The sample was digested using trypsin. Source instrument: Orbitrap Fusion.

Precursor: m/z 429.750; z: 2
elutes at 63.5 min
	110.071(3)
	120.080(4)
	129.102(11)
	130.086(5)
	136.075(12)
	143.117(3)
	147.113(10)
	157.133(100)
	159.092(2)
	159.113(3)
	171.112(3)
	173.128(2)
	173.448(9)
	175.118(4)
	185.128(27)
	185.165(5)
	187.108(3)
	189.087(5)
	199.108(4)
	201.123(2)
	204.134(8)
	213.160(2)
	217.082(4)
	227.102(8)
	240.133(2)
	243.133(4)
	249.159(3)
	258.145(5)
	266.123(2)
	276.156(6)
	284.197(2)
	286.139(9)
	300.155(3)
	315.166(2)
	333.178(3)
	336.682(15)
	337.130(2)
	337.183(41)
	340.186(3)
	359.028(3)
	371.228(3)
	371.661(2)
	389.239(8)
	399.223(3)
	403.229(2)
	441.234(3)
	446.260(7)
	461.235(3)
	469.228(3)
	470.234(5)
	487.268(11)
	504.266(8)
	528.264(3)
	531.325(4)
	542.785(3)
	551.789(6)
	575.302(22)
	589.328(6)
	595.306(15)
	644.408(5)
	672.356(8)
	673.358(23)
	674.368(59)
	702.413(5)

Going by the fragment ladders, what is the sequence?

Charge 2+ and m/z 429.750 put the neutral mass of the precursor at 857.485 Da.

y ladder as read from the C-terminus, with water plus a proton (19.018) as the base:
y1 147.113: +128.095 = K
y2 276.156: +129.043 = E
y3 389.239: +113.083 = L/I
y4 504.266: +115.027 = D
y5 575.302: +71.036 = A
y6 674.368: +99.066 = V
Remaining mass between the last y ion and MH+: 184.12 = possibly A + L/I

b ions read from the N-terminal end; the starting point is a proton (1.007):
b2 185.128: +184.121 = possibly A + L/I
b3 284.197: +99.069 = V

These steps get as far as [184.121]VADLEK, leaving the gaps open. Read L as L or I.

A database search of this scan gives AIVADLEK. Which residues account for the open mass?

184.121 = AI (calculated 184.121)
Its calculated mass is 857.486 Da, and the precursor gives 857.485.

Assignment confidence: firm, 99%
Annotation: {"157.13": "a2+", "674.37": "y6+", "185.13": "b2+", "575.30": "y5+", "129.10": "y1-H2O+", "147.11": "y1+", "286.14": "internal VAD", "389.24": "y3+", "504.27": "y4+", "276.16": "y2+", "185.17": "internal IV-CO", "258.15": "y2-H2O+", "130.09": "y1-NH3+", "243.13": "internal LE", "399.22": "internal IVAD", "171.11": "internal VA", "371.23": "y3-H2O+", "143.12": "internal VA-CO", "300.16": "internal ADL", "284.20": "b3+", "213.16": "internal IV"}